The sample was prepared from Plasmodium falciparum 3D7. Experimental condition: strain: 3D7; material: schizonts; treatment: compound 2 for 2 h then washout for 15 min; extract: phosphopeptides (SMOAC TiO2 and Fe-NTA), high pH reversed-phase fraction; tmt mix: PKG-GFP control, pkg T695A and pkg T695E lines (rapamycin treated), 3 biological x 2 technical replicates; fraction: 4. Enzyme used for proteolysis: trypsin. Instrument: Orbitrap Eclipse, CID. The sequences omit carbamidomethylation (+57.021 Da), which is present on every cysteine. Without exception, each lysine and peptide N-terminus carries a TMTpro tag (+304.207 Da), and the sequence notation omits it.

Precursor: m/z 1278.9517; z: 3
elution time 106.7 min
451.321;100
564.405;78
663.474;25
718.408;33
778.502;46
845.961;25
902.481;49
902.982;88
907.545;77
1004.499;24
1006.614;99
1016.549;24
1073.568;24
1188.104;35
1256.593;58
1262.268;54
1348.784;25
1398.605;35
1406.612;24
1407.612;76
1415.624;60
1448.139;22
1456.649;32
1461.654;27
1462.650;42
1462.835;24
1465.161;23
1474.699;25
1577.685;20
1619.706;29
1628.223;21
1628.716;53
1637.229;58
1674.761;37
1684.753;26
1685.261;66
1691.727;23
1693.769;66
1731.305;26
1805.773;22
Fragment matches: [(451.32, "y1"), (564.41, "y2"), (663.47, "y3"), (718.41, "b4"), (778.50, "y4"), (845.96, "y12++"), (902.98, "y13++"), (907.55, "y5"), (1004.50, "b7"), (1006.61, "y6"), (1073.57, "y16++"), (1461.65, "b11"), (1462.65, "b11 isotope")]
Likeliest peptide: AINDGNDNDNNNNNNINNNNN[+0.9840]NIVEDVLK (less likely); else AINDGNDNDNNNNNNINNNNNN[+0.9840]IVEDVLK (less likely); else AINDGNDNDNNNNNNINNNN[+0.9840]NNIVEDVLK (less likely)
Observed mass: 3833.833 Da